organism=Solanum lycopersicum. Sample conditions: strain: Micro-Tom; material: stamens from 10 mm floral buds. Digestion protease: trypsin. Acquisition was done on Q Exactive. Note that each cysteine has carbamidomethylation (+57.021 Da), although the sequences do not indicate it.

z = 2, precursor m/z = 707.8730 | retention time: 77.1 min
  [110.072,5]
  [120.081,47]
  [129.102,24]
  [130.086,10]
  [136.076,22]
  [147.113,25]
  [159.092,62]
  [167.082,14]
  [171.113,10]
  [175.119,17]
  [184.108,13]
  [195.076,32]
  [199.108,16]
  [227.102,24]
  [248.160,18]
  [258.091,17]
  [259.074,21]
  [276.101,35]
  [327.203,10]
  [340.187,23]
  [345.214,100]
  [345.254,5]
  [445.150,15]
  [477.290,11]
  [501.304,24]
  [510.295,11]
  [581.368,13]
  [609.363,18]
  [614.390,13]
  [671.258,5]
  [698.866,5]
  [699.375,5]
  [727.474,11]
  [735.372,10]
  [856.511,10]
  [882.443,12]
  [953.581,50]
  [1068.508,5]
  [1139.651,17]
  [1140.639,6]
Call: QM[+15.9949]WPELIGVPTK (prob. 99%)
Mods: oxidation on M2 | Elemental formula: C65H103N15O18S | Calculated monoisotopic mass: 1413.7326 Da | Bond coverage: 9 of 11 | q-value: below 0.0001 | Measured neutral mass: 1413.731 Da
What each peak is: y1-H2O (129.10) | y1-NH3 (130.09) | y1 (147.11) | Imm-W (159.09) | internal IG (171.11) | internal PT (199.11) | internal PE (227.10) | y2 (248.16) | b2-H2O (258.09) | b2-NH3 (259.07) | b2 (276.10) | y3-H2O (327.20) | internal PEL (340.19) | y3 (345.21) | b3-NH3 (445.15) | y9++ (477.29) | y5 (501.30) | internal PELIG (510.30) | internal PELIGV (609.36) | y6 (614.39) | b5-NH3 (671.26) | prec-H2O++ (698.87) | y7 (727.47) | y8 (856.51) | y9 (953.58) | y10 (1139.65)